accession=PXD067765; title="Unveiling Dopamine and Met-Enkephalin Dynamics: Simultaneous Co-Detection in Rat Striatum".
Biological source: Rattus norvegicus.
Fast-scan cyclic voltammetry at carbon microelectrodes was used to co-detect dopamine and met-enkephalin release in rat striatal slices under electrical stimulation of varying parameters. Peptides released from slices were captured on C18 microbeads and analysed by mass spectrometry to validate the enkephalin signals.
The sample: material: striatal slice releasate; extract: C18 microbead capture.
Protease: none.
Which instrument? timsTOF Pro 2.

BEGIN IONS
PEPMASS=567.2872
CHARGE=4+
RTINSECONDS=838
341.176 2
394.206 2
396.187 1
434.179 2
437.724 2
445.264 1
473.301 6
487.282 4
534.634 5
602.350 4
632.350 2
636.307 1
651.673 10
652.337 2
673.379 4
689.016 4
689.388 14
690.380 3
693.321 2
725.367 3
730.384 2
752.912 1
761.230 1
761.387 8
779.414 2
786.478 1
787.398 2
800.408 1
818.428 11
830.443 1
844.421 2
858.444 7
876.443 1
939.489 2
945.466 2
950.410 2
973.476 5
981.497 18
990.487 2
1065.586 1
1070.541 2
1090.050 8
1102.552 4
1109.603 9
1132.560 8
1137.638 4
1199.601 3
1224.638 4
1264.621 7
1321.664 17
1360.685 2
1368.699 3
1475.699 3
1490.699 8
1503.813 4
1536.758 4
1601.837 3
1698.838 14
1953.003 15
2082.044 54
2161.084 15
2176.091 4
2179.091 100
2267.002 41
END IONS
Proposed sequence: SPEFRISGAPDKYESEKRLG [0.99]
Modified residues: none | Chemical formula: C99H156N28O33 | Taxon: Rattus norvegicus | Observed mass: 2265.120 Da | Order not fixed by the main ion series: F4-I6, E16-G20
Fragment matches:
* 2179.091 = y19
* 2082.044 = y18
* 981.497 = y8
* 1321.664 = y11
* 1953.003 = y17
* 2161.084 = y19-H2O
* 689.388 = y6
* 818.428 = y7
* 651.673 = y17 3+
* 1109.603 = y9
* 1090.050 = y19 2+
* 1224.638 = y10
* 602.350 = y5
* 1536.758 = y14
* 725.367 = y13 2+
* 690.380 = y6 isotope
* 341.176 = int PDK
* 730.384 = b6
* 652.337 = y11-H2O 2+
* 437.724 = b8 2+
* 945.466 = b9